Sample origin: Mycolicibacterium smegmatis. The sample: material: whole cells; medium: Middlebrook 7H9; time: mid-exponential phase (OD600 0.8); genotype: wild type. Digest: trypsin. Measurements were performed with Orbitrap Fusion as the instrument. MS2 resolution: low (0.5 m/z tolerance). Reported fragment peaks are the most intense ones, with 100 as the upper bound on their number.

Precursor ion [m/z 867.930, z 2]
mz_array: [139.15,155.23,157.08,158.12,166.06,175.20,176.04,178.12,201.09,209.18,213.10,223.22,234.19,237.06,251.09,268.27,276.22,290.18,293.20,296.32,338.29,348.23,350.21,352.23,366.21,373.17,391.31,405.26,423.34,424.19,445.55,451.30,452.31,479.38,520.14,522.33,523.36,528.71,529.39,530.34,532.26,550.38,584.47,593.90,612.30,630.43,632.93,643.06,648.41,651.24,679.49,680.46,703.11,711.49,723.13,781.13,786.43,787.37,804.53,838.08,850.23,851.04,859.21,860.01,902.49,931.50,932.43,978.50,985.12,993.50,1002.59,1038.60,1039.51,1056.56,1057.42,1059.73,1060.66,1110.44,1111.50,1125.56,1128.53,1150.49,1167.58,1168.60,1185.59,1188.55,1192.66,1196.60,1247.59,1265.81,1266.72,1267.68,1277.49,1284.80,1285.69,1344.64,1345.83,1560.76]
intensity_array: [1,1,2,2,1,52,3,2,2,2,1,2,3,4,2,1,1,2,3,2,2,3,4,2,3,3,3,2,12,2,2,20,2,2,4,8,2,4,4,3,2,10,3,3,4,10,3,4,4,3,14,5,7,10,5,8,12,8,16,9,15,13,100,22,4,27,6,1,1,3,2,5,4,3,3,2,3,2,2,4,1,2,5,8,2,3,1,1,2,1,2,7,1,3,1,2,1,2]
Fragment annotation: 175.20 is y1, 290.18 is y2, 391.31 is y3, 804.53 is y7, 1056.56 is y9, 1185.59 is y10, 711.49 is y12++, 201.09 is b2, 451.30 is b4, 550.38 is b5, 679.49 is b6, 931.50 is b8, 1002.59 is b9, 1188.55 is b11, 1560.76 is b14, 157.08 is y1-H2O, 373.17 is y3-H2O, 786.43 is y7-H2O, 902.49 is y8-NH3, 1038.60 is y9-H2O, 1167.58 is y10-H2O, 1168.60 is y10-NH3, 1266.72 is y11-H2O, 1267.68 is y11-NH3, 296.32 is b3-H2O, 423.34 is a4, 522.33 is a5, 859.21 is precursor-H2O++, 452.31 is b4 iso1, 680.46 is b6 iso1, 932.43 is b8 iso1
Plausible peptides: {"LSLHVEHDAGERTDR": "high, 99%"}
Elemental formula: C71H115N25O26 | Calculated mass: 1733.8445 Da | Share of listed intensity explained: 60% | Backbone bonds with an ion: 11 of 14 | Protein match: Linear gramicidin synthetase subunit D (mps2, Q3L891)